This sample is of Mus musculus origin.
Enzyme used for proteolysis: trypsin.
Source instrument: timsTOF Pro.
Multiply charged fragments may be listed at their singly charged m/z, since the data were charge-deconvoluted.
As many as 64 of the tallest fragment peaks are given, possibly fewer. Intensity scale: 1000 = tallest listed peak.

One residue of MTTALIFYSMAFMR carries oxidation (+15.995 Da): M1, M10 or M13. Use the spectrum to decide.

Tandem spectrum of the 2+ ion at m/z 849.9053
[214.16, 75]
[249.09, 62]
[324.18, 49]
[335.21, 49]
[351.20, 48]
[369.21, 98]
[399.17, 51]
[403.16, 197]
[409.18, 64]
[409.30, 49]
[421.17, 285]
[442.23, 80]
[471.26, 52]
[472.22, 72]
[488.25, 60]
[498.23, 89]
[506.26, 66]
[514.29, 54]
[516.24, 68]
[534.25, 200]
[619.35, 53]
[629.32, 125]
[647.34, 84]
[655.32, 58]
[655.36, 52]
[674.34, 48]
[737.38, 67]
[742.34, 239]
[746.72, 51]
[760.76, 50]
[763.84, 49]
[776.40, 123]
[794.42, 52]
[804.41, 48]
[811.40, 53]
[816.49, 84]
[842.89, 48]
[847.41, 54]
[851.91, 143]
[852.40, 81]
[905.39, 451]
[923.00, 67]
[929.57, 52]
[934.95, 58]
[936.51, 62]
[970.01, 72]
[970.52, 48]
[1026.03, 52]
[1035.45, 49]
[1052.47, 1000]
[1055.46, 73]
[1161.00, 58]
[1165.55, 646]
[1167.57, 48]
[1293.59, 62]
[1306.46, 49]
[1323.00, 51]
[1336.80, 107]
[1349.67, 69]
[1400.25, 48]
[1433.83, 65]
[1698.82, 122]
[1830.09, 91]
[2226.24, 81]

The modification lies on M1, hence M(ox)TTALIFYSMAFMR. The observation of y7 at 905.39, y8 at 1052.47 and y9 at 1165.55 is consistent with M1 and inconsistent with M10. The site that agrees with y7 at 905.39, y8 at 1052.47 and y9 at 1165.55 is M1 and not M13.

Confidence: 99%
Identified fragments:
| m/z | ion |
|---|---|
| 249.09 | b2 |
| 403.16 | b4-H2O |
| 421.17 | b4 |
| 506.26 | a5 |
| 534.25 | b5 |
| 619.35 | a6 |
| 647.34 | b6 |
| 655.32 | y5 |
| 742.34 | y6 |
| 776.40 | y13++ |
| 794.42 | b7 |
| 905.39 | y7 |
| 1035.45 | y8-NH3 |
| 1052.47 | y8 |
| 1165.55 | y9 |
| 1349.67 | y11 |